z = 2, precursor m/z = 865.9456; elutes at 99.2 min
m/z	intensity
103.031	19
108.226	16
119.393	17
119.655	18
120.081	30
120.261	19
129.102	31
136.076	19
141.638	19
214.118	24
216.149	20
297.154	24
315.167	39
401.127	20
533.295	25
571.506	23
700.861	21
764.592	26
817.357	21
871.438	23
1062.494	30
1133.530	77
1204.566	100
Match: VNTLVAAANSLDNLC[+57.0215]R
Match probability: 0.90
Modifications: carbamidomethylation on C15
Error: -0.8 ppm
Explained intensity: 45%
Bonds covered: 5 of 15
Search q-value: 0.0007
Annotated peaks:
214.118: b2
297.154: b3-H2O
315.167: b3
1062.494: y9
1133.530: y10
1204.566: y11

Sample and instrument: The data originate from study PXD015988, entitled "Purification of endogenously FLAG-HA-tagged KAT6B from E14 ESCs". The material is from Mus musculus. Sample conditions: strain: E14 embryonic stem cells; material: nuclear extract; genotype: endogenous N-terminal FLAG-HA-tagged Kat6b; treatment: FLAG affinity purification, bait KAT6B; extract: anti-FLAG pull-down eluate, in-gel trypsin digest. Peptides were produced with trypsin as the protease. Spectra were acquired by HCD fragmentation; the instrument was Orbitrap Fusion Lumos.